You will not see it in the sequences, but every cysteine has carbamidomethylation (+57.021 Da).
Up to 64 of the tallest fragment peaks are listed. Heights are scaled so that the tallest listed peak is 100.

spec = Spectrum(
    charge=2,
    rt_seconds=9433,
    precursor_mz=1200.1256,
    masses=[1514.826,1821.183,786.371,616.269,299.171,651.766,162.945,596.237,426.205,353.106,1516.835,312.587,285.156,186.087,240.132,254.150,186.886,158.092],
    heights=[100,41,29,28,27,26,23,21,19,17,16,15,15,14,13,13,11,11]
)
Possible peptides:
1) NAIEDGSVVPGGGAFEVALADALVK (about even)
Observed mass: 2398.237 Da
Assignments: {"1514.826": "y16", "186.087": "b2", "299.171": "b3", "786.371": "b8", "158.092": "a2", "254.150": "internal-VPG"}

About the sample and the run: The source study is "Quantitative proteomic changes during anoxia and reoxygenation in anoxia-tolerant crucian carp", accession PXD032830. The study asks how the proteome of the anoxia-tolerant crucian carp responds to anoxia and reoxygenation. Brain, heart and liver from fish kept in normoxia, five days of anoxia, or five days of anoxia plus one day of reoxygenation (six fish per group) were analysed by label-free proteomics. The sample: organism: Carassius carassius. The peptides come from proteins digested with trypsin. Acquired on Q Exactive.